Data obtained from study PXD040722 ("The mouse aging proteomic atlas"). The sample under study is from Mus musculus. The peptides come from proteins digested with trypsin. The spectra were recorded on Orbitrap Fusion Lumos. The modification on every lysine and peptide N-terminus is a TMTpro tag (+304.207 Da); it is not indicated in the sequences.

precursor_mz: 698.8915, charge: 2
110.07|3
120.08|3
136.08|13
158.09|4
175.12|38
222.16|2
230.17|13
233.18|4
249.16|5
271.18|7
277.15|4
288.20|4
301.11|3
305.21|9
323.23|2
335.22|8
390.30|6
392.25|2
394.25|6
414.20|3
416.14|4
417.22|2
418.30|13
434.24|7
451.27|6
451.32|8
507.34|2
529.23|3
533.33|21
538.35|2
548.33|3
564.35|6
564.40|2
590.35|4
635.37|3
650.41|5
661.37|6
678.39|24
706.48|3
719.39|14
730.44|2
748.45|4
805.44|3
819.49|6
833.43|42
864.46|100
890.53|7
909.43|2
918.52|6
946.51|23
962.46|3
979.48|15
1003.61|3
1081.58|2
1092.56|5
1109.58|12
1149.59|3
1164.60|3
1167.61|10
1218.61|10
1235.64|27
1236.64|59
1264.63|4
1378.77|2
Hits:
1. LDGENIYIR, 99%
PTMs: only the fixed ones
Elemental formula: C56[13C]7H102N14[15N]2O19
Calculated mass: 1395.7683 Da
Error: +0.1 ppm
Intensity explained: 64%
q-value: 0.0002
From protein: Protein 4.1 (Epb41, P48193)
Position in protein: 648-656
Organism: Mus musculus
Precursor neutral mass: 1395.768 Da
Interpreted peaks:
110.07|3 (n/a)
120.08|3 (n/a)
136.08|13 (imm Y)
158.09|4 (y1-NH3)
175.12|38 (y1)
222.16|2 (n/a)
230.17|13 (n/a)
233.18|4 (n/a)
249.16|5 (internal-IY-CO)
271.18|7 (y2-NH3)
277.15|4 (internal-IY)
288.20|4 (y2)
301.11|3 (internal-GEN)
305.21|9 (cleaved tag)
323.23|2 (n/a)
335.22|8 (n/a)
390.30|6 (a1)
392.25|2 (n/a)
394.25|6 (n/a)
414.20|3 (internal-GENI)
416.14|4 (internal-DGEN)
417.22|2 (n/a)
418.30|13 (b1)
434.24|7 (y3-NH3)
451.27|6 (y3)
451.32|8 (n/a)
507.34|2 (n/a)
529.23|3 (n/a)
533.33|21 (b2)
538.35|2 (n/a)
548.33|3 (n/a)
564.35|6 (y4)
564.40|2 (n/a)
590.35|4 (b3)
635.37|3 (n/a)
650.41|5 (n/a)
661.37|6 (y5-NH3)
678.39|24 (y5)
706.48|3 (n/a)
719.39|14 (b4)
730.44|2 (n/a)
748.45|4 (n/a)
805.44|3 (a5)
819.49|6 (n/a)
833.43|42 (b5)
864.46|100 (y7)
890.53|7 (n/a)
909.43|2 (n/a)
918.52|6 (a6)
946.51|23 (b6)
962.46|3 (y8-NH3)
979.48|15 (y8)
1003.61|3 (n/a)
1081.58|2 (a7)
1092.56|5 (n/a)
1109.58|12 (b7)
1149.59|3 (n/a)
1164.60|3 (n/a)
1167.61|10 (n/a)
1218.61|10 (n/a)
1235.64|27 (n/a)
1236.64|59 (n/a)
1264.63|4 (n/a)
1378.77|2 (n/a)